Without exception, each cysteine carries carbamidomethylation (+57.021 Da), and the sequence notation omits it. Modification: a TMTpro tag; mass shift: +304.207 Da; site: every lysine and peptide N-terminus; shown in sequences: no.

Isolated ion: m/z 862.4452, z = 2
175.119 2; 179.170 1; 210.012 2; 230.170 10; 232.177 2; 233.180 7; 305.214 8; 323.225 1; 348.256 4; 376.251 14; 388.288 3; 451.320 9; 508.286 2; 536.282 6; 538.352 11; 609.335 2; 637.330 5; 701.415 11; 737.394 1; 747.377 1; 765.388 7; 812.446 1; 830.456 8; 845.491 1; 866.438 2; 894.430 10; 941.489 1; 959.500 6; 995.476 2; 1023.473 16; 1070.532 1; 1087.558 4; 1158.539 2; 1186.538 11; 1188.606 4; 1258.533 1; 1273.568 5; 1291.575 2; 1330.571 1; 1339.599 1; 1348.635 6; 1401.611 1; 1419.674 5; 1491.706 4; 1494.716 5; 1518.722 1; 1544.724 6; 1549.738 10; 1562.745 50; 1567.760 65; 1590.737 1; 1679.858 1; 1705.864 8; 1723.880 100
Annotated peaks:
y1	451.320
y2	538.352
y3	701.415
y4	830.456
y5	959.500
y6	1087.558
y7	1188.606
y8	1348.635
b1	376.251
b2	536.282
b3	637.330
b4	765.388
b5	894.430
b6	1023.473
b7	1186.538
b8	1273.568
y4-H2O	812.446
y5-H2O	941.489
y6-NH3	1070.532
b4-H2O	747.377
a1	348.256
a2	508.286
a3	609.335
a4	737.394
a5	866.438
a6	995.476
a7	1158.539
p	1723.880
intact tag	305.214
ID: ACTQEEYSK, probability 0.99
Elemental formula: C61[13C]14H120N14[15N]4O25S
Theoretical neutral mass: 1722.8744 Da
Precursor error: +0.8 ppm
Intensity explained: 58%
Cleavages seen: 8 of 8
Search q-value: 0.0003
Source protein: von Willebrand factor A domain-containing protein 1 (VWA1, A0A9F2QXL2)
Residues: 391-399
Species: Python bivittatus

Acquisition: Organism(s): Python bivittatus. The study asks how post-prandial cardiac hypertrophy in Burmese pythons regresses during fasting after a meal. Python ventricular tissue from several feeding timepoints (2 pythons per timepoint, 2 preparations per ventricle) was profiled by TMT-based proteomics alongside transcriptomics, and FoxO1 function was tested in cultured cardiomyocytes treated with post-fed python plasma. Sample conditions: material: heart ventricle tissue; mixed: pooled feeding timepoints (TMT multiplex). Cleavage enzyme: trypsin. Data were collected on Q Exactive HF-X. Peaks come from MaxQuant's processed lists, in which most multiply charged fragments are given as 1+.